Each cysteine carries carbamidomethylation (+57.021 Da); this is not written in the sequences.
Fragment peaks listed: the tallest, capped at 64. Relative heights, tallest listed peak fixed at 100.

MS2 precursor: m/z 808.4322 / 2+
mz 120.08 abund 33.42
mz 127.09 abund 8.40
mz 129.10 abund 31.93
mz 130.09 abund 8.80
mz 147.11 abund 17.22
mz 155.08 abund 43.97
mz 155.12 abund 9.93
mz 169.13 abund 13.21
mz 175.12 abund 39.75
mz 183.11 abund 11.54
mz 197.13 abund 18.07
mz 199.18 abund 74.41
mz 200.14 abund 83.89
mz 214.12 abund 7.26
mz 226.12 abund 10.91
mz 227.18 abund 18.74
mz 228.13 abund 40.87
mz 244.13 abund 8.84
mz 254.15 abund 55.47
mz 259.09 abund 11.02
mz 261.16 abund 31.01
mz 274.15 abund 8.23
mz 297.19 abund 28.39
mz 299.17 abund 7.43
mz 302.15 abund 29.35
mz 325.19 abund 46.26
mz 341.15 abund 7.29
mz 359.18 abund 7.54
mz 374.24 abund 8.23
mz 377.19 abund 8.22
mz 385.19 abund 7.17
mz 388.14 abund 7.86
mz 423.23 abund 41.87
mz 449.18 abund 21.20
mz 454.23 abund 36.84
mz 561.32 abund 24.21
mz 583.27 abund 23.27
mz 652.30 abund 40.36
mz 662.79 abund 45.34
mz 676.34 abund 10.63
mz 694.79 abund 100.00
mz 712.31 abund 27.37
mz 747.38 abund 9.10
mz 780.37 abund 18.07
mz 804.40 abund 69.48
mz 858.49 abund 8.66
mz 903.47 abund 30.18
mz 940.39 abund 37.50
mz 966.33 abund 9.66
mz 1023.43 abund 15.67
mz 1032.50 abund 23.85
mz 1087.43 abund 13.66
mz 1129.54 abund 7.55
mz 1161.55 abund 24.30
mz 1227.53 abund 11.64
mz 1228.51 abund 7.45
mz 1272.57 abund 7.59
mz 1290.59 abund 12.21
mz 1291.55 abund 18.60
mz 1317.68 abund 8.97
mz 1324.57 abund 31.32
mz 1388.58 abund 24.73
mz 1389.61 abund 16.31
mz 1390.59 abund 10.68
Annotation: 147.11 y1 +K | 261.16 y2 +N | 374.24 y3 +L | 858.49 y7 | 1317.68 y11 | 228.13 b2 +NI | 299.17 b3 +A | 1129.54 b10 | 129.10 y1-18 | 130.09 y1-17 | 244.13 y2-17 | 200.14 a2
Best match: NIADSEKIEELLNK
Confidence: 0.99
Close rivals: none found
Modified residues: none
Elemental formula: C69H118N18O26
Error: +2.1 ppm
Intensity explained: 17%
Protein's organism: Taeniopygia guttata
Neutral mass: 1614.850 Da
Order not shown by the fragments: N1-I2, D4-K7, I8-E10
Probably mixed in: IIPGFM[Oxidation]CQGGDFTR [z=2] - 175.12 y1 | 227.18 b2 | 423.23 y3 | 652.30 y6 | 780.37 y7 | 940.39 y8 | 1087.43 y9

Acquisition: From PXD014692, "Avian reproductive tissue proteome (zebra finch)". Species of origin: Taeniopygia guttata. The sample: run type: fraction series; extract: RIPA buffer protein extract, SDS-PAGE in-gel tryptic digest. Digest: trypsin. Which instrument and fragmentation? Q Exactive and HCD.